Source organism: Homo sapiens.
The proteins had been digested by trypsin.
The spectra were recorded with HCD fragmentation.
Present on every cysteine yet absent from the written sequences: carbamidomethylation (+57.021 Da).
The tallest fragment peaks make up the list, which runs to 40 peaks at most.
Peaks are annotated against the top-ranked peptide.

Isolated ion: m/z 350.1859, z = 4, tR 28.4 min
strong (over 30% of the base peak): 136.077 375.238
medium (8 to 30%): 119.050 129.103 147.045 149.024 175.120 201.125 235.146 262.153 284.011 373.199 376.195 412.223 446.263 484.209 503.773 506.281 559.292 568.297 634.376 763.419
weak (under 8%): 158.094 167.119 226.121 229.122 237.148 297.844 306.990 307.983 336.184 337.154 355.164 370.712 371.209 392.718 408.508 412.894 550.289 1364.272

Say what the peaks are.
175.120  y1
262.153  y2
375.238  y3
506.281  y4
634.376  y5
763.419  y6
446.263  y7++
297.844  y7+++
503.773  y8++
336.184  y8+++
568.297  y9++
412.223  y10+++
158.094  y1-NH3
559.292  y9-H2O++
235.146  a2
201.125  int. LS
229.122  int. VE
136.077  Y immonium

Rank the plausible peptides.
#1 YVEDKEKMLSR (secure, 99%)

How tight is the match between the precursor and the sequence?
From the calculated m/z, 350.1828, an error of +8.9 ppm follows.

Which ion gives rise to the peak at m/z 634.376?
m/z 634.376 is assigned as y5, that is, the last 5 residues (KMLSR), charge 1+.

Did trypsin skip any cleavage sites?
2, located after K5 and K7.

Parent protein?
Transcription factor IIIB 50 kDa subunit (BRF2, Q9HAW0), residues 193 to 203.